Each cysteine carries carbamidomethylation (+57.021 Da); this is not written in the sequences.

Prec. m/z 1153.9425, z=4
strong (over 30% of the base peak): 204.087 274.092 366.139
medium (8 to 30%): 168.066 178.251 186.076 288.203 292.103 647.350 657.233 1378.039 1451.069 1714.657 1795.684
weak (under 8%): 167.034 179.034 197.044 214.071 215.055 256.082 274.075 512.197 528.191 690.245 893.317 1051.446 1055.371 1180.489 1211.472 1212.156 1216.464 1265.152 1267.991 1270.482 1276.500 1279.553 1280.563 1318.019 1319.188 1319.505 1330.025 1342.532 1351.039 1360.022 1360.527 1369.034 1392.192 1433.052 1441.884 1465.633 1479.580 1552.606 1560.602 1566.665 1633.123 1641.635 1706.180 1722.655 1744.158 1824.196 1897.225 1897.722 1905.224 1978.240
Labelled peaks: y2+ at 288.203 | y5+ at 647.350 | y8+ at 1051.446 | y9+ at 1180.489 | y10+ at 1279.553 | y11+ at 1465.633 | y12+ at 1566.665 | oxonium HexNAc-2H2O at 168.066 | oxonium HexNAc-H2O at 186.076 | oxonium HexNAc at 204.087 | oxonium NeuAc-H2O at 274.092 | oxonium NeuAc at 292.103 | oxonium HexHexNAc at 366.139 | oxonium HexHexNAcFuc at 512.197 | oxonium Hex2HexNAc at 528.191 | oxonium HexHexNAcNeuAc at 657.233 | Y0++ at 1276.500 | Y1++ at 1378.039 | Y1+Fuc++ at 1451.069 | Y2++ at 1479.580 | Y2+Fuc++ at 1552.606 | Y3++ at 1560.602 | Y4++ at 1641.635 | Y5++ at 1722.655 | y10+ isotope at 1280.563
Candidate: N[Glycan:HexNAc4Hex5Fuc1NeuAc1]TCNHDEDTWVECEDPFDLR as its M+1 isotope
How sure: 90%
Other contenders: none close
Modifications: an N-glycan of composition HexNAc4Hex5Fuc1NeuAc1 on N1
Calculated monoisotopic mass: 4610.7366 Da
Explained intensity: 73%
Cleavages seen: 7 of 19
Taxon: Homo sapiens

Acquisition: The analysed material came from Homo sapiens. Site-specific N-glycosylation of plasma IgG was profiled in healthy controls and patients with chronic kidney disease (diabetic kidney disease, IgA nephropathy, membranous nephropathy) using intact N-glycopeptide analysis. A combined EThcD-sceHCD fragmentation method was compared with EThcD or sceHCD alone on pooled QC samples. Proteolytic enzyme: trypsin. Fragmentation: HCD; instrument: Orbitrap Fusion Lumos.